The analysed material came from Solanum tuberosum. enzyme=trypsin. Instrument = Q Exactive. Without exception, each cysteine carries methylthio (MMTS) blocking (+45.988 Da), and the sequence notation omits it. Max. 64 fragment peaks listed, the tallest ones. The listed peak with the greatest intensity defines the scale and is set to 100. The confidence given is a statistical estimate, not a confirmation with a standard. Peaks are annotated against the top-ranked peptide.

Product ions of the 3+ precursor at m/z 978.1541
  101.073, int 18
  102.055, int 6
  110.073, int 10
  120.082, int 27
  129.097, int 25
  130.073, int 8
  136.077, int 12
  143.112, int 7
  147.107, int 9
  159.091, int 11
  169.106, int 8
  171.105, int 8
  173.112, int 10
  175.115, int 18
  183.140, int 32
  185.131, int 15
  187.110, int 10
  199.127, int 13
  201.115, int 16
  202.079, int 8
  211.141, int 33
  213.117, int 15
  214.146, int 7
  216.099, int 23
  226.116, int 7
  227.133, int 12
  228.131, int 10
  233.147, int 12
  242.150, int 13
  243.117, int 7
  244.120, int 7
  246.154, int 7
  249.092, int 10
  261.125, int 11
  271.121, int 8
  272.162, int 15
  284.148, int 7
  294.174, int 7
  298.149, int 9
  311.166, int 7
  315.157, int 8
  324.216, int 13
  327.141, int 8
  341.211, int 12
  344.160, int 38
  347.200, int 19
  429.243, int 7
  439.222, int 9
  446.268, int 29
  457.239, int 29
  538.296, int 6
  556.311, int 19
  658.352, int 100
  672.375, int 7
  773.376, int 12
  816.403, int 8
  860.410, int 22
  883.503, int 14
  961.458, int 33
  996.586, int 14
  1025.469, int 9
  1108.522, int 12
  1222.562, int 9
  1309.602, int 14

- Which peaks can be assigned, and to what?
  y2 +AR = 246.154 | y3 +T = 347.200 | y4 +V = 446.268 | y6 +PD = 658.352 | y7 +D = 773.376 | y8 +S = 860.410 | y9 +T = 961.458 | y10 +F = 1108.522 | y11 +N = 1222.562 | y12 +S = 1309.602 | b2 +SQ = 216.099 | b3 +Q = 344.160 | b4 +L = 457.239 | b5 +V = 556.311 | b7 +ME = 816.403 | y4-NH3 = 429.243 | b4-H2O = 439.222 | b5-H2O = 538.296 | QL internal = 242.150 | VTA internal = 272.162 | PLLSNF internal = 672.375 | immonium E = 102.055 | immonium F = 120.082

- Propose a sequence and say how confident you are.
  SQQLVMEANGLEPLLSNFTSDPDVTAR [0.99]

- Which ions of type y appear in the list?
  y2, y3, y4, y6, y7, y8, y9, y10, y11 and y12.

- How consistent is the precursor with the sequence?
  Referenced to the computed m/z of 978.1501, the error is +4.1 ppm.

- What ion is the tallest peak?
  You are looking at y6 at m/z 658.352, which corresponds to the last 6 residues (PDVTAR), charge 1+.

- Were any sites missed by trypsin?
  No missed cleavages.